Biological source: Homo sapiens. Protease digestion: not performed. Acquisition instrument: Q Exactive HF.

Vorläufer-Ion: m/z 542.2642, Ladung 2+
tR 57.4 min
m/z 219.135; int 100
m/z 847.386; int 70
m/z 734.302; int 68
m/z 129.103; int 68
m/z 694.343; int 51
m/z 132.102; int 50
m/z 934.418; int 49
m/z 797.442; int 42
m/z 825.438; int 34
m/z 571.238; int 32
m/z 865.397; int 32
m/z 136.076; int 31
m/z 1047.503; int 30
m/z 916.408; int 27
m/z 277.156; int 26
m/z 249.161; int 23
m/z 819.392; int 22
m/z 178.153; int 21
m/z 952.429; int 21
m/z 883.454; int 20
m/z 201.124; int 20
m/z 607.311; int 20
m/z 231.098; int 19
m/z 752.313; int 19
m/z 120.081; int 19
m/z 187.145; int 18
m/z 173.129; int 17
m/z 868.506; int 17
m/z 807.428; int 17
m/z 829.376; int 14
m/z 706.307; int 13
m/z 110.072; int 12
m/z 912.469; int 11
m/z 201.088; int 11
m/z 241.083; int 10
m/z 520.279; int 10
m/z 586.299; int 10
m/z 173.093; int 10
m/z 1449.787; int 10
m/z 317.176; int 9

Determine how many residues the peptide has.
It contains 9 residues.

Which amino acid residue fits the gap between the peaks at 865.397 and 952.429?
Measured gap 87.032 versus residue mass 87.032: a match to serine (S).

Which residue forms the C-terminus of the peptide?
Leucine or isoleucine, written L/I.

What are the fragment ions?
y1: 132.102
immonium Y: 136.076
y2-H2O: 201.124
y2: 219.135
a2: 231.098
b2-H2O: 241.083
internal YL-CO: 249.161
internal YL: 277.156
internal KDYL: 520.279
b5-H2O: 571.238
b6-H2O: 734.302
b6: 752.313
y7-H2O: 807.428
y7: 825.438
b7-H2O: 847.386
b7: 865.397
b8-H2O: 934.418
b8: 952.429

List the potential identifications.
EESKDYLSL [secure]

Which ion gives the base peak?
The peak at m/z 219.135 is assigned to y2, which represents the last 2 residues (SL), charge 1+.

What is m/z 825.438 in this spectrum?
m/z 825.438 corresponds to y7, i.e. the last 7 residues (SKDYLSL), charge 1+.

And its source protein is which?
Speckle-type POZ protein (SPOP, O43791), residues 78 to 86.